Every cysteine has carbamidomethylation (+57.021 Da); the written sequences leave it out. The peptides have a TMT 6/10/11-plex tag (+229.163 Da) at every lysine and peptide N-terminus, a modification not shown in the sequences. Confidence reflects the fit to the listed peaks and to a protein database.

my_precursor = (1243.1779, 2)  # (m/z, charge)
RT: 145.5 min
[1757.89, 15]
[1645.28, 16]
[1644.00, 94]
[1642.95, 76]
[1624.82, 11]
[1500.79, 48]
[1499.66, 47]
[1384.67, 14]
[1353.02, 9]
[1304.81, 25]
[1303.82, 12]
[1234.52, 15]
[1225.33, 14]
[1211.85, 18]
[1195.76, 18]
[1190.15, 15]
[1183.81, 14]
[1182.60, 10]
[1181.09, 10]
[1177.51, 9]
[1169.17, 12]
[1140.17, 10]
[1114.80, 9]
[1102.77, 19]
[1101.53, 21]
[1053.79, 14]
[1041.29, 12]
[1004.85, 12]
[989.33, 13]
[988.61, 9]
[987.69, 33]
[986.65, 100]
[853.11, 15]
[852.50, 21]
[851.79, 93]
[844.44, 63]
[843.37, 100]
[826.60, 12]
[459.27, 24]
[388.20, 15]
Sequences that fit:
1. SAAPTADPLESDDPLSLLSK: 90%
Mods: only the fixed ones; Molecular formula: C103[13C]8H183N23[15N]2O38; Theoretical neutral mass: 2484.3365 Da; Mass error: +1.9 ppm; Explained intensity: 62%; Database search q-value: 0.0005; Organism: Paratrimastix pyriformis; Measured neutral mass: 2484.341 Da; Stretches of unproven order: S1-A2, P4-A6, P8-E10, S11-D12, P14-K20
Matched peaks: [(388.20, "b2"), (459.27, "b3"), (843.37, "b7"), (844.44, "b7 13C"), (986.65, "y7"), (987.69, "y7 13C"), (1101.53, "y8"), (1182.60, "b10"), (1303.82, "y10"), (1384.67, "b12"), (1499.66, "b13"), (1500.79, "b13 13C"), (1624.82, "y13-H2O"), (1642.95, "y13"), (1644.00, "y13 13C"), (1757.89, "y14")]

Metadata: Sample source (organism): Paratrimastix pyriformis. Conditions of this sample: material: cells; tmt channels: differential centrifugation subcellular fractions (LOPIT). The protease here was trypsin. Instrument: Orbitrap Fusion (fragmentation by CID). MS2 resolution: low (0.5 m/z tolerance).